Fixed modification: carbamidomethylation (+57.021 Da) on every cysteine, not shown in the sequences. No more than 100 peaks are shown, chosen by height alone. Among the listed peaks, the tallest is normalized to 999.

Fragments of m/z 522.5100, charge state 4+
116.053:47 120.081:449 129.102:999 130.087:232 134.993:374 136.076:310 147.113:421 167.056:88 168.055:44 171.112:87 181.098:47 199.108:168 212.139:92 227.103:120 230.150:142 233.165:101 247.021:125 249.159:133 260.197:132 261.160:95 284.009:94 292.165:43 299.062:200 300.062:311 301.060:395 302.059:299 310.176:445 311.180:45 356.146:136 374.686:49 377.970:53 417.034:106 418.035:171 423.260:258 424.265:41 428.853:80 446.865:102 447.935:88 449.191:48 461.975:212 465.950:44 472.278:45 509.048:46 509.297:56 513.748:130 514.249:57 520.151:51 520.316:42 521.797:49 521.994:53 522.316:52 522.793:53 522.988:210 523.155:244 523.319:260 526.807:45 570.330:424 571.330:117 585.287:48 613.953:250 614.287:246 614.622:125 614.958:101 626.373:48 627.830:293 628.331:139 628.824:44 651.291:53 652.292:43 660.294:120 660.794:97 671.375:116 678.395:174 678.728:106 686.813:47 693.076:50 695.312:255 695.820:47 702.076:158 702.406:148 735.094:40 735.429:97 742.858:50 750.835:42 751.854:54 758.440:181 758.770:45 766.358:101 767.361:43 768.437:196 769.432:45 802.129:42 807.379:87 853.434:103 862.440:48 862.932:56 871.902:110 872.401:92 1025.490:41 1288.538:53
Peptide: FVPEMTKYCYPFTIYK, probability 90%
Mods: only the fixed ones
Molecular formula: C101H143N19O25S2
Theoretical neutral mass: 2085.9944 Da
Error: +7.9 ppm
Intensity explained: 27%
Protein: Dedicator of cytokinesis protein 11 (DOCK11, Q5JSL3)
Measured neutral mass: 2086.011 Da
Order taken from the database: F1-Y10, F12-T13
Fragment ions: 147.113: y(1)+, 310.176: y(2)+, 423.260: y(3)+, 671.375: y(5)+, 660.294: b(10)++, 129.102: y(1)-H2O+, 130.087: y(1)-NH3+, 292.165: y(2)-H2O+, 651.291: b(10)-H2O++, 120.081: immonium F, 136.076: immonium Y, 311.180: y(2)+ iso1, 424.265: y(3)+ iso1, 660.794: b(10)++ iso1

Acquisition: In terms of species, the sample is from Homo sapiens. The technique used to fragment the peptides was HCD.